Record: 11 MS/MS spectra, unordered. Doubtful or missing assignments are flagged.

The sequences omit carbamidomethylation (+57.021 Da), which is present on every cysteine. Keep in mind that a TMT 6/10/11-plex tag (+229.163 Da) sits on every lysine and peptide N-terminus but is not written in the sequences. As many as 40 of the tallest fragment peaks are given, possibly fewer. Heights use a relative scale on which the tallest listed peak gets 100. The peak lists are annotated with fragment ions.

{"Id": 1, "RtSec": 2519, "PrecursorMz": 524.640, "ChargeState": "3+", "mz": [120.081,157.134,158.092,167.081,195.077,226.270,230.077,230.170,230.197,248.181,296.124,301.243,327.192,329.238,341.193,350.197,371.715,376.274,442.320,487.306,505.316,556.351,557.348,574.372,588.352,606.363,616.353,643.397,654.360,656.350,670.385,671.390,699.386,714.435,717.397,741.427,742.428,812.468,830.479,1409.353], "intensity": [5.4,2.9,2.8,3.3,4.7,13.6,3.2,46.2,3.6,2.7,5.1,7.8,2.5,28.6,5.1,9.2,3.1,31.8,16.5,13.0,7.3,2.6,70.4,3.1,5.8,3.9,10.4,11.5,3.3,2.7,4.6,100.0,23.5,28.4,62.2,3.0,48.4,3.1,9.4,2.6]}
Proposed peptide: not identified

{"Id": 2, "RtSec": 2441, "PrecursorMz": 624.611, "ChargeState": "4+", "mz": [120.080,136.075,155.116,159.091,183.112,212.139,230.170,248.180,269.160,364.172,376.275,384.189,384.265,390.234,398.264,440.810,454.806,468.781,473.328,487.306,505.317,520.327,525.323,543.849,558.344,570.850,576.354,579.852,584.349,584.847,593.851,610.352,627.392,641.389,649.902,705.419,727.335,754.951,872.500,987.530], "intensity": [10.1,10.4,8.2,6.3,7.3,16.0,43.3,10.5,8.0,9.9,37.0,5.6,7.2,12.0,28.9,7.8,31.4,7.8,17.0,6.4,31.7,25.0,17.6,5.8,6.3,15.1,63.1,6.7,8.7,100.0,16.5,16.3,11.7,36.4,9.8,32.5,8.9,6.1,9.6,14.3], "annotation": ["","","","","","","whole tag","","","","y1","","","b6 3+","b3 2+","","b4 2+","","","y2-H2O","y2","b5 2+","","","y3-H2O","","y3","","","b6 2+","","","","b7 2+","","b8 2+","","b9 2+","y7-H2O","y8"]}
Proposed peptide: KAHLMEIQVN[Ammonia-loss]GGTVAEK
Est. probability: 70%
Competing matches: none found

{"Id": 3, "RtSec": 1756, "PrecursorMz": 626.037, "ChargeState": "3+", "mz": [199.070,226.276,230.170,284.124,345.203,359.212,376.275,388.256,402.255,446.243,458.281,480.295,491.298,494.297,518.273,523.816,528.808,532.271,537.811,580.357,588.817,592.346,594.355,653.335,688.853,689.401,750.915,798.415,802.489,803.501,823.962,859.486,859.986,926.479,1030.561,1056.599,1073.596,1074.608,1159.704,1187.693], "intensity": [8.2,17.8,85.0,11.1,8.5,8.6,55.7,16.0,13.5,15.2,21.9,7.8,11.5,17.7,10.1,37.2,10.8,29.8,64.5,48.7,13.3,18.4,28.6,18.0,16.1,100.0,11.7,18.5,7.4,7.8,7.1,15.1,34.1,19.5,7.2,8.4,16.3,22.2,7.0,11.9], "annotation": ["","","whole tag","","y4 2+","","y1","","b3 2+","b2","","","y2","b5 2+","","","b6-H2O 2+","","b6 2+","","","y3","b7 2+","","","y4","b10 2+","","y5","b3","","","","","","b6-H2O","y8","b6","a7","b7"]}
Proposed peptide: SEKPSSIPTDK
Est. probability: 99%
Competing matches: none found
Modifications: only the fixed ones
Calculated monoisotopic mass: 1875.0922 Da
Share of listed intensity explained: 59%
Specificity: one end was not made by the enzyme

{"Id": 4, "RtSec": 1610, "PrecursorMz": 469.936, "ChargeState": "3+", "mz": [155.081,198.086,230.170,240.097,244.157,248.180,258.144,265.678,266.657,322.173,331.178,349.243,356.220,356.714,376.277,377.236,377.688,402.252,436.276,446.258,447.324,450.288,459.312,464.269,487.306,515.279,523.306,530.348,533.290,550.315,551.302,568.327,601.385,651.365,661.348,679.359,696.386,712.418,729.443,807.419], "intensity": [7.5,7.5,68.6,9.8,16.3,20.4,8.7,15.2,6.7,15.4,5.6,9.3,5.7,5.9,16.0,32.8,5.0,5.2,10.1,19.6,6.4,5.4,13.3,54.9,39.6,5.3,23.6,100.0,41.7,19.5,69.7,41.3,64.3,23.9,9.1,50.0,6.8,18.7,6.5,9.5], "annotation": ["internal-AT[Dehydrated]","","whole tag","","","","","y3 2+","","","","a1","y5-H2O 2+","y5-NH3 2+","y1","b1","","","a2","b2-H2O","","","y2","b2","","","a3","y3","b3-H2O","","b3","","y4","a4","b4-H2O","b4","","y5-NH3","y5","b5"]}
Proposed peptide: FSSQQAAT[Dehydrated]K
Est. probability: 90%
Competing matches: none found
Modifications: dehydration on T8
Calculated monoisotopic mass: 1406.7924 Da
Share of listed intensity explained: 75%

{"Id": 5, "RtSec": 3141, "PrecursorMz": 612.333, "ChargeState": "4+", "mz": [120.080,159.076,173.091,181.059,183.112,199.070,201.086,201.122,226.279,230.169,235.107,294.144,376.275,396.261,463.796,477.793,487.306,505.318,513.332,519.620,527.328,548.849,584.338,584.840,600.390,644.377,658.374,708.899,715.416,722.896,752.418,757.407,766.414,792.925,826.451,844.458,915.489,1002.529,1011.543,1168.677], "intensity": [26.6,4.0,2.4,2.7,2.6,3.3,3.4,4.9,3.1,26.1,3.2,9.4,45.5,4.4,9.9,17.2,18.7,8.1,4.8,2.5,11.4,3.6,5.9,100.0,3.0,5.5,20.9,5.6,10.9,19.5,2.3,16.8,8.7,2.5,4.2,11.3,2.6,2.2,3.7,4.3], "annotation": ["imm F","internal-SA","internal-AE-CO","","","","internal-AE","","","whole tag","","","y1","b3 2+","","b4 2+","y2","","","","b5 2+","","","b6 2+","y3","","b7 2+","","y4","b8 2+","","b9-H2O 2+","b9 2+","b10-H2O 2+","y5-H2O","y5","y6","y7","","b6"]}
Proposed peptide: KFGYVDFESAEDLE[Dehydrated]K
Est. probability: 55%
Competing matches: KFGYVDFESAED[Dehydrated]LEK (30%)

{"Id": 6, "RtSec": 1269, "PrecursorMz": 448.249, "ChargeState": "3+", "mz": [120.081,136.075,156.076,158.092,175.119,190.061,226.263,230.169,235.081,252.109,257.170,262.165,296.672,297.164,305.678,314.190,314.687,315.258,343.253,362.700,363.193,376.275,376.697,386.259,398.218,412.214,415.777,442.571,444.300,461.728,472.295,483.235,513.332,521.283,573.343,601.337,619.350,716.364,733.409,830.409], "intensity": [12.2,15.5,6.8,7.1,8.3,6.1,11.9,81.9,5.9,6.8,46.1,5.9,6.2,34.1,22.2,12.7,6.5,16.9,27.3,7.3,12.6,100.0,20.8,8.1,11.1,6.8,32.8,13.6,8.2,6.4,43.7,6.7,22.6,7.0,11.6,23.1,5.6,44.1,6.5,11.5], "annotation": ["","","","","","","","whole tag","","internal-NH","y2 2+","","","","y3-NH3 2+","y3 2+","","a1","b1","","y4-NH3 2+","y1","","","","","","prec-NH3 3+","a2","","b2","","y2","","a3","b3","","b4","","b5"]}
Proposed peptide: LEEN[Deamidated]NHK
Est. probability: 95%
Competing matches: none found
Modifications: deamidation on N4
Calculated monoisotopic mass: 1341.7294 Da
Share of listed intensity explained: 67%

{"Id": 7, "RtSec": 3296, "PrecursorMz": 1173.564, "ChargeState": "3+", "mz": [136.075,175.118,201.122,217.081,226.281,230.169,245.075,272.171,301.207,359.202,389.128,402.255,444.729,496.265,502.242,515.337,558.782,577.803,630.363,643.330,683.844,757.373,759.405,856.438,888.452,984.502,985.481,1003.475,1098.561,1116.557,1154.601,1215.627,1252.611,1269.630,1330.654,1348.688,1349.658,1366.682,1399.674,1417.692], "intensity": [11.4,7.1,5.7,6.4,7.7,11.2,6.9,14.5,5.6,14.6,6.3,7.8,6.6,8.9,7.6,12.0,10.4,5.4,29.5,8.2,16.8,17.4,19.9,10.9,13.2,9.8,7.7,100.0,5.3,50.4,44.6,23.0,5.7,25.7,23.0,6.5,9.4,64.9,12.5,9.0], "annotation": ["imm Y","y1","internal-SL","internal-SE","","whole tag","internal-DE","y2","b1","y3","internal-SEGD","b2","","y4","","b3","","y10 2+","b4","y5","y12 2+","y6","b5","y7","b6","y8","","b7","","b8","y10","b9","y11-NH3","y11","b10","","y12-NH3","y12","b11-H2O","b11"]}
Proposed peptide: ATLDEEDLVDSLSEGDAYPN[Deamidated]GLQVNFHSPR
Est. probability: 98%
Competing matches: none found
Modifications: deamidation on N20
Calculated monoisotopic mass: 3517.6688 Da
Share of listed intensity explained: 92%

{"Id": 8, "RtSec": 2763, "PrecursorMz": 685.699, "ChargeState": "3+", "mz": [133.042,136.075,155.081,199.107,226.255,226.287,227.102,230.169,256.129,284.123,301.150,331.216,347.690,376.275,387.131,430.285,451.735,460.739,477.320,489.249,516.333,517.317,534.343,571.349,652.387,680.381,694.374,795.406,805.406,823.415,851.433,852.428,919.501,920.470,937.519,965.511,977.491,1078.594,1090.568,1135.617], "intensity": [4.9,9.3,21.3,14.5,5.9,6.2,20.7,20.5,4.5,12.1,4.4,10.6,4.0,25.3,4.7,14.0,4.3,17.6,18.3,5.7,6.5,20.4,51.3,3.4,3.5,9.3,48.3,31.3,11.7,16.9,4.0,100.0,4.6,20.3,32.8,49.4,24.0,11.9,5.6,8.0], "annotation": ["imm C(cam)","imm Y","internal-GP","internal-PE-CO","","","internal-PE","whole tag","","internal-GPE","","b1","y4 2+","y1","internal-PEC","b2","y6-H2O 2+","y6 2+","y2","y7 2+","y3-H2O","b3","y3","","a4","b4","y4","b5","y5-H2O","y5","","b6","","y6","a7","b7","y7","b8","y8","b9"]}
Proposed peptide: TVSYN[Deamidated]GILGPECGTK
Est. probability: 99%
Competing matches: none found
Modifications: deamidation on N5
Calculated monoisotopic mass: 2054.0760 Da
Share of listed intensity explained: 95%

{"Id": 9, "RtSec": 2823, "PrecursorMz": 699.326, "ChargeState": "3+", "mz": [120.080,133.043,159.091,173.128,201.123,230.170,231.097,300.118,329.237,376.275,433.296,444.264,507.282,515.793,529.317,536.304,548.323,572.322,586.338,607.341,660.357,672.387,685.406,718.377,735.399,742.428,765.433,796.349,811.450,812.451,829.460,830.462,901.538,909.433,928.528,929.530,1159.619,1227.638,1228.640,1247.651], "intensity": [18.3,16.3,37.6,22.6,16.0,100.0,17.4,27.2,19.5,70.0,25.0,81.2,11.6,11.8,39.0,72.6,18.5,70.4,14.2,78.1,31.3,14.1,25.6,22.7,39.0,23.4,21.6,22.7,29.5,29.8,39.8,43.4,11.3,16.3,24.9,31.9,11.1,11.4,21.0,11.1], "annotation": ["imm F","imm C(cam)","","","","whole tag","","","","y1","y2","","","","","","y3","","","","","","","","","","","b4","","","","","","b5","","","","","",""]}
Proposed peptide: YNECLMNFSCN[Deamidated]GK
Est. probability: 85%
Competing matches: none found
Modifications: deamidation on N11
Calculated monoisotopic mass: 2094.9579 Da
Share of listed intensity explained: 23%

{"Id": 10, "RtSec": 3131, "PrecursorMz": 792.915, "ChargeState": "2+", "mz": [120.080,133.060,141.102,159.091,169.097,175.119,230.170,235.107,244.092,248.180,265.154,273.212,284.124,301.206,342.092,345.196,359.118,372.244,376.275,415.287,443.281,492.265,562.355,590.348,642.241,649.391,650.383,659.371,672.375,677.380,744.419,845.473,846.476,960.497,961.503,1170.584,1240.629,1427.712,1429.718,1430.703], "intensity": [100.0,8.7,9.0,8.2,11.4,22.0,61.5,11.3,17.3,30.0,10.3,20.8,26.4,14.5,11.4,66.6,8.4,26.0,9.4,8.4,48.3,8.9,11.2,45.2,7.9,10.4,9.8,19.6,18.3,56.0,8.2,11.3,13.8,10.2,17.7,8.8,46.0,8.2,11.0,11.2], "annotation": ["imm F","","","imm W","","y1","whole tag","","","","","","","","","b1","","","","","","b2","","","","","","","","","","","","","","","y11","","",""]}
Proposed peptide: N[Deamidated]FWVSGLSSTTR
Est. probability: 30%
Competing matches: none found

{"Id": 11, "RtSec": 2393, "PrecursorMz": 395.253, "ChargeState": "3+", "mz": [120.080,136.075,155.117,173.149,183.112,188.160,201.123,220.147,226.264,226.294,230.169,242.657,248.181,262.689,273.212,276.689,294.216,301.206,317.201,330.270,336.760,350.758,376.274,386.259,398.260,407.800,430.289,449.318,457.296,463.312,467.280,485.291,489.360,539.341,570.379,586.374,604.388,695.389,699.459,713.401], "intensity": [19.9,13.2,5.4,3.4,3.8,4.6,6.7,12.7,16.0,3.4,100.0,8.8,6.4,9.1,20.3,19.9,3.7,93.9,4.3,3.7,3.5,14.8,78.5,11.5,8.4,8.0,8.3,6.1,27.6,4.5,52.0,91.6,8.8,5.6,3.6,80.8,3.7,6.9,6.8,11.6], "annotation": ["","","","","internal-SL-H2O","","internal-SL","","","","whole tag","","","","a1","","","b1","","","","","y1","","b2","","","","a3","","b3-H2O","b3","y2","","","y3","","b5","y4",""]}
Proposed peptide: APSLD[Dehydrated]IK
Est. probability: 90%
Competing matches: none found
Modifications: dehydration on D5
Calculated monoisotopic mass: 1182.7378 Da
Share of listed intensity explained: 73%

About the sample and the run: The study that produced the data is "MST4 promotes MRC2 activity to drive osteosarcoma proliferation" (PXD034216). Sample species: Homo sapiens. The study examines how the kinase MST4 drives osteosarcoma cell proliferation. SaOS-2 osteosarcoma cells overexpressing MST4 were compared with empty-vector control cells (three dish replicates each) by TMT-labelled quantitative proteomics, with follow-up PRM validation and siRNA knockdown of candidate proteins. The sample: strain: SaOS-2; material: osteosarcoma cells; tmt mix: MST4 overexpression and empty vector control, three replicates each. Proteolytic enzyme: trypsin. Fragmentation: HCD; instrument: Orbitrap Fusion.